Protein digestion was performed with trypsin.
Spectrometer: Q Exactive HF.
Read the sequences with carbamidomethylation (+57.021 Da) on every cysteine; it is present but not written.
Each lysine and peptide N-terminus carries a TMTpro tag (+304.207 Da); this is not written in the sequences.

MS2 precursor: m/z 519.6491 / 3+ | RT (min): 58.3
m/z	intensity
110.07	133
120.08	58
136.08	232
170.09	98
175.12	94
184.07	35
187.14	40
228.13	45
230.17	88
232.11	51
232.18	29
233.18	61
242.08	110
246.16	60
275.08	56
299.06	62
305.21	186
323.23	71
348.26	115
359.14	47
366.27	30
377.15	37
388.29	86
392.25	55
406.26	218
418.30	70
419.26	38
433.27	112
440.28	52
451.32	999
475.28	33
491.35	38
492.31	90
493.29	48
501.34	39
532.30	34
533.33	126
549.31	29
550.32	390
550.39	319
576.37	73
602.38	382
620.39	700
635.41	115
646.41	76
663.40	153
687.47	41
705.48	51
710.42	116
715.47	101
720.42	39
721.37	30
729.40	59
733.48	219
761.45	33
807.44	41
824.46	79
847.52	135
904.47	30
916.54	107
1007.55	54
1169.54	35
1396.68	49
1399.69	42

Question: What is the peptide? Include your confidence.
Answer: TITINCVK
ID confidence: high

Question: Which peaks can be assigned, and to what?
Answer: internal IN (228.13) | internal NC (275.08) | intact tag (305.21) | b1 (406.26) | y1 (451.32) | a2 (491.35) | b2-H2O (501.34) | y2 (550.39) | b3-H2O (602.38) | b3 (620.39) | a4 (705.48) | y3 (710.42) | b4-H2O (715.47) | b4 (733.48) | y4-NH3 (807.44) | y4 (824.46) | b5 (847.52) | b6 (1007.55)

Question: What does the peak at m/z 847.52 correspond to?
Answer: m/z 847.52 represents b5, namely the first 5 residues (TITIN), charge 1+.

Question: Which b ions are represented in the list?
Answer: b1, b3, b4, b5 and b6.

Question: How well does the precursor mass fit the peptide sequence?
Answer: Theory gives m/z 519.6490; the error is then +0.1 ppm.

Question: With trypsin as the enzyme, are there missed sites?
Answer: No, none.